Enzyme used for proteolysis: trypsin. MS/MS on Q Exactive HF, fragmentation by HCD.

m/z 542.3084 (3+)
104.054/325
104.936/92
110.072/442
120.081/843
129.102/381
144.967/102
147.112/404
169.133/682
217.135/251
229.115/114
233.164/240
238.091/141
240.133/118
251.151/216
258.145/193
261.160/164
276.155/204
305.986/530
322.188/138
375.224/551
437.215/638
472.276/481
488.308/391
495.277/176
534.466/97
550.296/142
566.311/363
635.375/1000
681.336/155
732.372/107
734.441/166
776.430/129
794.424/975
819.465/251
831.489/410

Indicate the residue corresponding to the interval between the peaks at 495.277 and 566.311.
The gap is 71.034, which matches alanine (A), residue mass 71.037.

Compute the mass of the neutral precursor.
1623.903 Da, where the mass equals 3 times (m/z − 1.00728).

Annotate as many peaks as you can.
147.112: y1 +K | 276.155: y2 +E | 375.224: y3 +V | 488.308: y4 +I | 635.375: y5 +F | 734.441: y6 +V | 831.489: y7 +P | 495.277: b4 | 566.311: b5 +A | 794.424: b7 +LD | 129.102: y1-H2O | 258.145: y2-H2O | 217.135: a2 | 233.164: internal FI-CO | 251.151: internal IH | 261.160: internal FI | 322.188: internal IHA | 437.215: internal HALD | 104.054: immonium M | 110.072: immonium H | 120.081: immonium F

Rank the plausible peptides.
- IMIHALDPVFIVEK (0.99)